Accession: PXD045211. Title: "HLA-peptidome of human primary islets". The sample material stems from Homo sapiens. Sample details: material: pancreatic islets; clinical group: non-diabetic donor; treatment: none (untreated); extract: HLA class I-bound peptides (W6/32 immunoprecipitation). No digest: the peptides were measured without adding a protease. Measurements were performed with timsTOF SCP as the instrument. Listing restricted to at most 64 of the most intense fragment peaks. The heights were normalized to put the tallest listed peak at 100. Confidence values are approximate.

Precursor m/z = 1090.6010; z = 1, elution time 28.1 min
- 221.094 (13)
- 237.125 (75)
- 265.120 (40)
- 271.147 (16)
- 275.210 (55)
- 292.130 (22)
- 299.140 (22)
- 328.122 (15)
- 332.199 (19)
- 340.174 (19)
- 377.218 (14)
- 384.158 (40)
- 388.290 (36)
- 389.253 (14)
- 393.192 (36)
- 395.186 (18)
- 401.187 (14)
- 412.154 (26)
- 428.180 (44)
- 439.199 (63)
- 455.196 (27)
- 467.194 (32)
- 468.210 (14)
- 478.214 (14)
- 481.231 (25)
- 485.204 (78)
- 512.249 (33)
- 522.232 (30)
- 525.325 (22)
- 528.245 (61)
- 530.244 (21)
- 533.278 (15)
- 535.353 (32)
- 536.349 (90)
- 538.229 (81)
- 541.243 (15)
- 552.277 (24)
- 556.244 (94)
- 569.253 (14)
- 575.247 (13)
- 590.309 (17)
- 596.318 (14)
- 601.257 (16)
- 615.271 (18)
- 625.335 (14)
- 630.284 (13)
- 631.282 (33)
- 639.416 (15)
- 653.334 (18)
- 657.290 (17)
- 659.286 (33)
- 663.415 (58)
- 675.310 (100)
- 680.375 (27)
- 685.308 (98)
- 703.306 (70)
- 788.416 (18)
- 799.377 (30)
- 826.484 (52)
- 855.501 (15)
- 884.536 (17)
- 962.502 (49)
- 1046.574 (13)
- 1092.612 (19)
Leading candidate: TYYGAFIKK [high, 99%]
Calculated monoisotopic mass: 1089.5859 Da
Precursor mass error: +7.2 ppm
Bonds covered: 6 of 8
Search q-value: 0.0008
Observed mass: 1089.594 Da
Order taken from the database: T1-Y2
Labelled peaks: 221.094 (YG internal), 237.125 (a2), 265.120 (b2), 275.210 (y2), 292.130 (YGA internal), 332.199 (AFI internal), 384.158 (YYG internal), 388.290 (y3), 389.253 (FIK internal), 428.180 (b3), 439.199 (YGAF internal), 455.196 (YYGA internal), 467.194 (b4-H2O), 485.204 (b4), 528.245 (a5), 535.353 (y4), 538.229 (b5-H2O), 556.244 (b5), 663.415 (y6), 675.310 (a6), 685.308 (b6-H2O), 703.306 (b6), 826.484 (y7)